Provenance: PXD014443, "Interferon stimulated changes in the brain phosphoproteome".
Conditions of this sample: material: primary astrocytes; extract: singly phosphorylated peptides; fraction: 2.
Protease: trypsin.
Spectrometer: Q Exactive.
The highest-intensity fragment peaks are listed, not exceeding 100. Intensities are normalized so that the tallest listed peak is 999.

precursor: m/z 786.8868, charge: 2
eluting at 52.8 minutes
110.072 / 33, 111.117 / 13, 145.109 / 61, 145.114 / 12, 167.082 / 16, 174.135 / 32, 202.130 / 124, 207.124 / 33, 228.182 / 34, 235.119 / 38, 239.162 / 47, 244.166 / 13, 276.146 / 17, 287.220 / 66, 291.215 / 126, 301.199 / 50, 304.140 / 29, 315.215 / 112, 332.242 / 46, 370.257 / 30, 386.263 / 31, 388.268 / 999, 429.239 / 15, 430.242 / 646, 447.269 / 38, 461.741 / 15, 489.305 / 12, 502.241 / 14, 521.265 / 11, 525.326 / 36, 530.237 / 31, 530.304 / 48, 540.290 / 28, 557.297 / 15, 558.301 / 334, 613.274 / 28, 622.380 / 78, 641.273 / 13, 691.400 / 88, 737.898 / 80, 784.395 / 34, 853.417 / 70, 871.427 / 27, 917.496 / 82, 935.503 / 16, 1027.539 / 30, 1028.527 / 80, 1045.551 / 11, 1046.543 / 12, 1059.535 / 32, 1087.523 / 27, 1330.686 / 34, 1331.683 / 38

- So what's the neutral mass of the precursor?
  Take the m/z, subtract 1.00728, multiply what remains by 2, and you get 1571.759 Da.

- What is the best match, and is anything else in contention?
  1) [+144.1021]-GLDQPES[+79.9663]PHPK[+144.1021], probability 99%

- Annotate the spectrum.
  y2 388.268, b3 430.242, b4 558.301, y1 291.215, b1 202.130, b2 315.215, y5-H3PO4 691.400, y7-H3PO4 917.496, p-H3PO4++ 737.898, y4 622.380, b7-H3PO4 853.417, a2 287.220, whole tag 145.109, a4 530.304, int(PH) 235.119, y3 525.326, b6 784.395, int(PH-CO) 207.124, imm H 110.072, a1 174.135, y2-H2O 370.257, b4-H2O 540.290, b9-H3PO4 1087.523, y8-H3PO4 1045.551

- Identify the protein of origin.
  General transcription factor 3C polypeptide 2 (Gtf3c2, Q8BL74), residues 157 to 167; number of other genes with the same peptide: 1.

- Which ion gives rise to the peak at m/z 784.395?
  You are looking at b6 at m/z 784.395, which corresponds to the first 6 residues (GLDQPE), charge 1+.

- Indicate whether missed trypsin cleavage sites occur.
  Missed sites: 0.

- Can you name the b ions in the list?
  b1, b2, b3, b4 and b6.